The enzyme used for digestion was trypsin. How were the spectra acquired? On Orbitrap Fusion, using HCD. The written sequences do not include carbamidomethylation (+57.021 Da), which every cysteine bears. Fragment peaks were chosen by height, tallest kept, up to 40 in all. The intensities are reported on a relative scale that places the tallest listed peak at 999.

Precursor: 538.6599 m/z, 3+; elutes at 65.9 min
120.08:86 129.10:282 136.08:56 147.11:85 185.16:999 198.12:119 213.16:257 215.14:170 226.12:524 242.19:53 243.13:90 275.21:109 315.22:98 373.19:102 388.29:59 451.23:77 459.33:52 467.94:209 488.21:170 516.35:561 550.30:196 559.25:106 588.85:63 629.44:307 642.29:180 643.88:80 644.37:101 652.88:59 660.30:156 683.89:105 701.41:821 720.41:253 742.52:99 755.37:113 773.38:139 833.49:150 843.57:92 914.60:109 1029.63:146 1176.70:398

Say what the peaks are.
[(120.08, "imm F"), (129.10, "y1-H2O"), (147.11, "y1"), (185.16, "a2"), (198.12, "int PQ-CO"), (213.16, "b2"), (215.14, "int TL"), (226.12, "int PQ"), (242.19, "int LK"), (275.21, "y2"), (315.22, "y6^2"), (373.19, "int PQF"), (388.29, "y3"), (459.33, "y4"), (467.94, "y13^3"), (488.21, "int PQFD"), (516.35, "y5"), (559.25, "int PQFDA"), (588.85, "y11^2"), (629.44, "y6"), (643.88, "y12-H2O^2"), (644.37, "y12-NH3^2"), (652.88, "y12^2"), (660.30, "int PQFDAT"), (701.41, "y13^2"), (742.52, "y7"), (843.57, "y8"), (914.60, "y9"), (1029.63, "y10"), (1176.70, "y11")]

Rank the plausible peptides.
{"VIPQFDATLLGALKK": "very high, 99%"}